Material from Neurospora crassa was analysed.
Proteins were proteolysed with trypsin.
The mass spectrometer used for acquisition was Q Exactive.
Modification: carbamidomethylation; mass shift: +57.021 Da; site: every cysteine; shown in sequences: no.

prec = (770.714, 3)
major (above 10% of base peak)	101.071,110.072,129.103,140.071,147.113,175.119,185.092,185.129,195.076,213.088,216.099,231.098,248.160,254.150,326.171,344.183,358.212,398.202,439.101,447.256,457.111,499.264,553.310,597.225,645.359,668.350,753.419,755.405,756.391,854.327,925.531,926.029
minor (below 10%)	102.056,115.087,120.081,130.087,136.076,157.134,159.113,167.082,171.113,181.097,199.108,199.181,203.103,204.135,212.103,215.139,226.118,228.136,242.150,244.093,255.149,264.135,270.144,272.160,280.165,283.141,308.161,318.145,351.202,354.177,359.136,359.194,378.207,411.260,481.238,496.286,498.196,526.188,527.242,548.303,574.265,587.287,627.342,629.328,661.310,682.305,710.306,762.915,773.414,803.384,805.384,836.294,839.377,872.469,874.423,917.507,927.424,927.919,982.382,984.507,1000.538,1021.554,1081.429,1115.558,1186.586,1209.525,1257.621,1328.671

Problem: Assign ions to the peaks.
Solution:
- y1 +K, 147.113
- y2 +T, 248.160
- y4 +AQ, 447.256
- y5 +T, 548.303
- y6 +P, 645.359
- y7 +Q, 773.414
- y8 +V, 872.469
- y9 +Q, 1000.538
- y10 +D, 1115.558
- y11 +A, 1186.586
- y12 +A, 1257.621
- y12 2+, 629.328
- y13 +A, 1328.671
- y18 2+, 927.424
- b2 +ET, 231.098
- b3 +L, 344.183
- b10 2+, 527.242
- y1-H2O, 129.103
- y1-NH3, 130.087
- y3-H2O, 358.212
- y3-NH3, 359.194
- y6-H2O, 627.342
- y7-H2O, 755.405
- y7-NH3, 756.391
- y7-H2O 2+, 378.207
- b2-H2O, 213.088
- b3-H2O, 326.171
- b5-H2O, 496.286
- a1, 102.056
- a2, 203.103
- int. PTA, 270.144
- int. QPTA, 398.202
- Imm-Q, 101.071
- Imm-H, 110.072
- y18 2+ iso1, 927.919

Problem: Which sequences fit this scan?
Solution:
1. ETLIGSDEHAAADQVQPTAQTK (almost certain, 99%)

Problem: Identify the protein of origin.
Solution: Mitochondrial aspartate-glutamate transporter AGC1 (NCU01241, Q1K816), residues 13 to 34.

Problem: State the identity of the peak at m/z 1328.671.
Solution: The peak at m/z 1328.671 comes from y13, that is, the last 13 residues (AAADQVQPTAQTK), charge 1+.